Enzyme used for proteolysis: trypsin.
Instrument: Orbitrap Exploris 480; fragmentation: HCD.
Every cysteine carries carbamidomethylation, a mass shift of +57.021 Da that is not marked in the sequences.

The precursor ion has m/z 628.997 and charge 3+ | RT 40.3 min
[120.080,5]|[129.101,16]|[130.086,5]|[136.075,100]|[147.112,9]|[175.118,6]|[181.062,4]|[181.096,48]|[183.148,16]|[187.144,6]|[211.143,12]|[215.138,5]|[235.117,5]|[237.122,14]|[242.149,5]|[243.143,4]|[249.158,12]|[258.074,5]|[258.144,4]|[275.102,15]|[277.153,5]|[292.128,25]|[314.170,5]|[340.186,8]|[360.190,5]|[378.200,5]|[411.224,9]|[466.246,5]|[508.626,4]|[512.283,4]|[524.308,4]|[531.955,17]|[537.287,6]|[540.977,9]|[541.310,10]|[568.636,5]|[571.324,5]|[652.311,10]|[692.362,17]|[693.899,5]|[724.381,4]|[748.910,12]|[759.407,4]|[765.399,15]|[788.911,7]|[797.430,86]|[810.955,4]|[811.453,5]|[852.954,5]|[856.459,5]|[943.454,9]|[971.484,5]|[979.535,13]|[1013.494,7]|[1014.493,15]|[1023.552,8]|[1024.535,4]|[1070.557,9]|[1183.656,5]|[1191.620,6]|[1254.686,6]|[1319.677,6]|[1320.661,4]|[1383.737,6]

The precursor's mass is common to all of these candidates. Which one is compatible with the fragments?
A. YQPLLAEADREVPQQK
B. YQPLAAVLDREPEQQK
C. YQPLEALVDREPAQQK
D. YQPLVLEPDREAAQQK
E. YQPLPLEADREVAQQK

C = YQPLEALVDREPAQQK.

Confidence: 0.99
Fragment annotation:
- 129.10: y1-H2O
- 130.09: y1-NH3
- 136.08: imm Y
- 147.11: y1
- 183.15: int PL-CO
- 211.14: int PL
- 258.14: y2-NH3
- 275.10: b2-NH3
- 292.13: b2
- 314.17: int LEA
- 340.19: int PLE
- 411.22: int PLEA
- 524.31: int PLEAL
- 531.96: y14^3
- 571.32: y5
- 692.36: y12^2
- 748.91: y13^2
- 788.91: y14-NH3^2
- 797.43: y14^2
- 852.95: y15-NH3^2
- 856.46: y7
- 971.48: y8
- 1070.56: y9
- 1183.66: y10
- 1254.69: y11
- 1383.74: y12